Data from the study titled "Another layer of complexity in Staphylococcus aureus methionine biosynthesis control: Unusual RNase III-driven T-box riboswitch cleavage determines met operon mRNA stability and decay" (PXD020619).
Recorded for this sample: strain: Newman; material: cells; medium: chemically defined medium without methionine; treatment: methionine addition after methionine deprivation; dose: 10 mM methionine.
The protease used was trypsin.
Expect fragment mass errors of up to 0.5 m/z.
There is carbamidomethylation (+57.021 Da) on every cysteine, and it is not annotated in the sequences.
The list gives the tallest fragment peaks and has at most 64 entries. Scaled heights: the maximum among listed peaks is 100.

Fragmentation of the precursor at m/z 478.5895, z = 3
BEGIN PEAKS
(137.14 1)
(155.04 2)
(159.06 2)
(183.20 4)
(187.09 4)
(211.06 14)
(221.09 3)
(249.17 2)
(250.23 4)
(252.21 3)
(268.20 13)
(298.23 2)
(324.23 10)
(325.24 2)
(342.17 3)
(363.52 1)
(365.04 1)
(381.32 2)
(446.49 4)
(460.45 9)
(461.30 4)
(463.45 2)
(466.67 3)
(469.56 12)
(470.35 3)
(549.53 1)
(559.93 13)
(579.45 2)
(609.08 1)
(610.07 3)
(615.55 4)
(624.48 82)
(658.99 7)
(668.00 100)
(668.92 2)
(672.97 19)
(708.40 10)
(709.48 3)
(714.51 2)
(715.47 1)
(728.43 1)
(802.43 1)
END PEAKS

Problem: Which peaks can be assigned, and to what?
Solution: 268.20 [y2 +LK[+8.0142]], 183.20 [y3^2+ +P], 559.93 [y8^2+], 624.48 [y9^2+ +E], 668.00 [y10^2+ +S], 187.09 [b2 +VS], 250.23 [y2-18], 658.99 [y10-18^2+], 469.56 [y7-18^2+ or y7-17^2+]

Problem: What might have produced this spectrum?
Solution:
  VSEYNFYR[+10.0083]PLK[+8.0142], secure, 99%

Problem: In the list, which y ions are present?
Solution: y2, y3, y8, y9 and y10.

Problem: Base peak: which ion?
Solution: The peak at m/z 668.00 is assigned to y10^2+, which represents the last 10 residues (SEYNFYRPLK), charge 2+.